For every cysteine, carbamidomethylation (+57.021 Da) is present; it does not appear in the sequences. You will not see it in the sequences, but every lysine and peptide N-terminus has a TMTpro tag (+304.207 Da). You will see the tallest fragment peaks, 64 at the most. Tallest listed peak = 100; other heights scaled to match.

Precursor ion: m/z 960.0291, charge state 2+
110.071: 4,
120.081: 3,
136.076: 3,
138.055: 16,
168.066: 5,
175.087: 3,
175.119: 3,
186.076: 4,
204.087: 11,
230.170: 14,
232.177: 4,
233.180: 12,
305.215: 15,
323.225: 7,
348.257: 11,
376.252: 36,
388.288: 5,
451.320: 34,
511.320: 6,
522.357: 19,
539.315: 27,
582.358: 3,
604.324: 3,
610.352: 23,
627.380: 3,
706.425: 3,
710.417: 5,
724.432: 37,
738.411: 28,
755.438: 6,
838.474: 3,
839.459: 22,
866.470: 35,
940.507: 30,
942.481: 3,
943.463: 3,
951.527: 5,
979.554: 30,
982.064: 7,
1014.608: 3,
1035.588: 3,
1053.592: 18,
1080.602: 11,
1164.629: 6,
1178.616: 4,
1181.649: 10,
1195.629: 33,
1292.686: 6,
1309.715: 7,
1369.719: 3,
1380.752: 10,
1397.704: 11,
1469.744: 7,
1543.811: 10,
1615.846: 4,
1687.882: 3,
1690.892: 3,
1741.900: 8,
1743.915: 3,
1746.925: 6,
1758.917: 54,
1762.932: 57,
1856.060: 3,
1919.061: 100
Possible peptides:
1) AYAQQLTDW[Oxidation]AK | very likely, 90%
Error: -0.5 ppm | Intensity explained: 68% | Bonds covered: 10 of 10 | From protein: Protein kinase C and casein kinase substrate in neurons protein 1 (Pacsin1, Q9Z0W5) | Position in protein: 52-62 | Taxon: Rattus norvegicus | Order not fixed by the main ion series: none
Peak labels: 451.320 -> y1 | 522.357 -> y2 | 724.432 -> y3 | 839.459 -> y4 | 940.507 -> y5 | 1053.592 -> y6 | 1181.649 -> y7 | 1309.715 -> y8 | 1380.752 -> y9 | 1543.811 -> y10 | 376.252 -> b1 | 539.315 -> b2 | 610.352 -> b3 | 738.411 -> b4 | 866.470 -> b5 | 979.554 -> b6 | 1080.602 -> b7 | 1195.629 -> b8 | 1397.704 -> b9 | 706.425 -> y3-H2O | 1035.588 -> y6-H2O | 1164.629 -> y7-NH3 | 1292.686 -> y8-NH3 | 348.257 -> a1 | 511.320 -> a2 | 582.358 -> a3 | 710.417 -> a4 | 838.474 -> a5 | 1919.061 -> p | 136.076 -> imm(Y) | 305.215 -> tag ion

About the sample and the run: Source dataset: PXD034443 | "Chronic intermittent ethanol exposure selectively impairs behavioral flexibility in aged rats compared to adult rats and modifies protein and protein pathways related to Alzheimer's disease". The sample analysed here came from Rattus norvegicus. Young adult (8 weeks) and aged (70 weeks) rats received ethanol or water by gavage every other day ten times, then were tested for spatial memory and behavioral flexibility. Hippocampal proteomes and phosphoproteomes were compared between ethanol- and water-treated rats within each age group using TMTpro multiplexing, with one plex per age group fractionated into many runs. The sample: material: hippocampus; time: young adult (8 weeks old at start); tmt mix: ethanol gavage and water gavage rats; fraction: 7. Enzymatic digestion was performed using trypsin. Source instrument: Q Exactive HF.